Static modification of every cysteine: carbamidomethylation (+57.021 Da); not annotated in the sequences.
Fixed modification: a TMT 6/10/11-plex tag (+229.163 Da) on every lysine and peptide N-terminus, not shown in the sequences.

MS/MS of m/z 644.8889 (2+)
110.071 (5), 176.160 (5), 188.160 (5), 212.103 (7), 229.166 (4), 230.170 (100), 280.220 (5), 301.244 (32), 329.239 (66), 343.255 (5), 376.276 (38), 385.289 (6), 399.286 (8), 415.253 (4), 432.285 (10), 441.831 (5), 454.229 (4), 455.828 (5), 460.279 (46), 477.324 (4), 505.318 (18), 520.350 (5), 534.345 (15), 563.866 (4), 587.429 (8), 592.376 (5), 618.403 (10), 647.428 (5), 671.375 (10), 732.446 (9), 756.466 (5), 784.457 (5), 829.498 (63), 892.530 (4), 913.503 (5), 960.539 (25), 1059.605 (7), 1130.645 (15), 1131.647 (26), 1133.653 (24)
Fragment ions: internal PN (212.103); whole tag (230.170); a1 (301.244); b1 (329.239); y1 (376.276); y5++ (415.253); a2 (432.285); internal PNIE (454.229); b2 (460.279); y2 (505.318); y3 (618.403); b4 (671.375); y4 (732.446); a5 (756.466); b5 (784.457); y5 (829.498); b6 (913.503); y6 (960.539)
First choice: VMPNIEK
ID confidence: 99%
Modified residues: only the fixed ones
Chemical formula: C52[13C]8H103N11[15N]2O15S
Monoisotopic mass: 1287.7626 Da
Error: +0.5 ppm
Bonds covered: 6 of 6
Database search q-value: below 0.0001
Protein match: Autotaxin (Enpp2, Q64610)
Protein positions: 184-190
Precursor neutral mass: 1287.763 Da
Order not shown by the fragments: none

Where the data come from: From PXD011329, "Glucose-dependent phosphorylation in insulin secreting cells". The sample was prepared from Rattus norvegicus. RIPA lysis, TCEP reduction, iodoacetamide alkylation, methanol/chloroform precipitation, trypsin/LysC digestion, TMT10plex labelling and pooling, TiO2 phosphopeptide enrichment; nano RP-LC MS/MS on an LTQ Orbitrap Elite with C18 PepMap columns. The sample: strain: INS-1E; material: cell lysate; medium: Krebs-Ringer bicarbonate HEPES buffer; multiplexed conditions: high glucose 16.7 mM and low glucose 2.5 mM at 5, 30 and 60 min. The protein sample was treated with trypsin for digestion. The data come from LTQ Orbitrap Elite.